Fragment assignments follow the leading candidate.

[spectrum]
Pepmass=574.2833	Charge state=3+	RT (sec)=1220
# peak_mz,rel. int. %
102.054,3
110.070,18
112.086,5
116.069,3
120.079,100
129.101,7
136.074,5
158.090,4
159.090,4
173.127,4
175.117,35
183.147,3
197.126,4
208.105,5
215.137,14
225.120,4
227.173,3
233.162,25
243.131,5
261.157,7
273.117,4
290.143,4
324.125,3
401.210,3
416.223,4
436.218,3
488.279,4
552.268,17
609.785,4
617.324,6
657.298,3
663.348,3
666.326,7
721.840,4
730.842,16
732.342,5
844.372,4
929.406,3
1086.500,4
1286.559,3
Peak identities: E immonium = 102.054, R-NH3 immonium = 112.086, F immonium = 120.079, y1-NH3 = 158.090, y1 = 175.117, int(LE-CO) = 215.137, int(LE-H2O) = 225.120, a2 = 233.162, int(LE) = 243.131, b2 = 261.157, y2-NH3 = 273.117, y2 = 290.143, y7-NH3²⁺ = 436.218, y4 = 488.279, y9²⁺ = 552.268, y10²⁺ = 609.785, y5 = 617.324, y11²⁺ = 666.326, y12-H2O²⁺ = 721.840, y12²⁺ = 730.842, y6 = 732.342, b9-H2O = 1086.500
Best match: FLELDTNRDEVVDR
Assignment confidence: high, 90%
Chemical formula: C73H117N21O27
Theoretical neutral mass: 1719.8428 Da
Intensity explained: 77%
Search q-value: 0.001
Measured neutral mass: 1719.828 Da
Order not fixed by the main ion series: F1-L2, T6-R8

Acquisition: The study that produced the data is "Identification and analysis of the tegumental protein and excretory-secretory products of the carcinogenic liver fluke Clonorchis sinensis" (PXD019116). The study's record names Rattus norvegicus and Clonorchis sinensis. Proteome characterisation of adult Clonorchis sinensis liver flukes, a carcinogenic parasite, to find excretory-secretory products, tegument proteins and outer surface proteins. Three fractions were each analysed once: 6-h culture supernatant, sequentially extracted tegument, and surface-biotinylated proteins purified by streptavidin. Experimental condition: time: adult stage. Digested with trypsin. What were the spectra measured on? LTQ Orbitrap Elite.